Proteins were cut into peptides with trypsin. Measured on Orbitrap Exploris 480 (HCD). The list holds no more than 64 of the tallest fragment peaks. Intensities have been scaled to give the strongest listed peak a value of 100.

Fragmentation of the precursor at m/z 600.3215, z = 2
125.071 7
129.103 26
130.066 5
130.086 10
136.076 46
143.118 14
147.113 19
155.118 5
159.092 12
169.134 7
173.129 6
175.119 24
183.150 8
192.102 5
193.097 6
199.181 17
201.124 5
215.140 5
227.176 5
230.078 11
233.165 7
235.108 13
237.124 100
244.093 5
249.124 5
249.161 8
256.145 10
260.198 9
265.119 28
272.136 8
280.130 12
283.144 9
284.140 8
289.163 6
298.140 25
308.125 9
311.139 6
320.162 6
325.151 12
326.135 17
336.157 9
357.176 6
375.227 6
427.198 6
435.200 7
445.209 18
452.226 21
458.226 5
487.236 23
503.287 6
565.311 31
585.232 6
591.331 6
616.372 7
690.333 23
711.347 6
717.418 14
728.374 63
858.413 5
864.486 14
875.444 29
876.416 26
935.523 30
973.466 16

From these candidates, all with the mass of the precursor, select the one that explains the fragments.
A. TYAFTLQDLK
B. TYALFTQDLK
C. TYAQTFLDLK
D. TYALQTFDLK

Result: A, TYAFTLQDLK.

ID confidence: 0.99
Fragment ions: {"y1": 147.113, "y2": 260.198, "y3": 375.227, "y4": 503.287, "y5": 616.372, "y6": 717.418, "y7": 864.486, "y8": 935.523, "b2": 265.119, "b3": 336.157, "y1-H2O": 129.103, "y1-NH3": 130.086, "a2": 237.124, "internal AFT": 320.162, "internal LQD": 357.176, "internal TLQD": 458.226, "immonium Y": 136.076}